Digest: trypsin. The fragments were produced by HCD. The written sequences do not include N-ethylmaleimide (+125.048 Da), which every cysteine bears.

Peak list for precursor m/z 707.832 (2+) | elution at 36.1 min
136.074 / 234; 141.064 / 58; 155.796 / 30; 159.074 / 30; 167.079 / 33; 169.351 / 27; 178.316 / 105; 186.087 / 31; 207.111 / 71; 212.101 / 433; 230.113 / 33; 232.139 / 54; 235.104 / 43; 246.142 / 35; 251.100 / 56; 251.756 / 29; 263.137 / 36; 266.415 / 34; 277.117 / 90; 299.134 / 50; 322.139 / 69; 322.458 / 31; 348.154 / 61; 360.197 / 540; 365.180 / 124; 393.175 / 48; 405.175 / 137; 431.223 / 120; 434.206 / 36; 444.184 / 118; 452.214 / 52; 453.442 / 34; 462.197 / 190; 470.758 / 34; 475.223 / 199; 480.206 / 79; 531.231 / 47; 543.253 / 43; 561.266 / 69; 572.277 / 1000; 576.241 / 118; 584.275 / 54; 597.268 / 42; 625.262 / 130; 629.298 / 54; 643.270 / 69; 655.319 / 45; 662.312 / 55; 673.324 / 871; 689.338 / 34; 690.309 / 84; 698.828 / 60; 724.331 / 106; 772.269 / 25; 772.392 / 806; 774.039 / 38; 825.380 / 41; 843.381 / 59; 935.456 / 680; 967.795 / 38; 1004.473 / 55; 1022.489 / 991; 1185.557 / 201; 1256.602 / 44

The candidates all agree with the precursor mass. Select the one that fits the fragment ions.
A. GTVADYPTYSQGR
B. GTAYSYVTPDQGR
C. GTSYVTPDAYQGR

Candidate B.

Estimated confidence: firm, 99%
Identified fragments: 232.139 (y2+) | 360.197 (y3+) | 475.223 (y4+) | 572.277 (y5+) | 673.324 (y6+) | 772.392 (y7+) | 935.456 (y8+) | 1022.489 (y9+) | 1185.557 (y10+) | 159.074 (b2+) | 230.113 (b3+) | 393.175 (b4+) | 480.206 (b5+) | 643.270 (b6+) | 843.381 (b8+) | 655.319 (y6-H2O+) | 1004.473 (y9-H2O+) | 584.275 (y10-H2O++) | 141.064 (b2-H2O+) | 212.101 (b3-H2O+) | 462.197 (b5-H2O+) | 625.262 (b6-H2O+) | 724.331 (b7-H2O+) | 825.380 (b8-H2O+) | 365.180 (a4+) | 452.214 (a5+) | 698.828 (precursor-H2O++) | 186.087 (internal-QG) | 251.100 (internal-YS) | 263.137 (internal-YV) | 322.139 (internal-AYS) | 136.074 (imm. Y)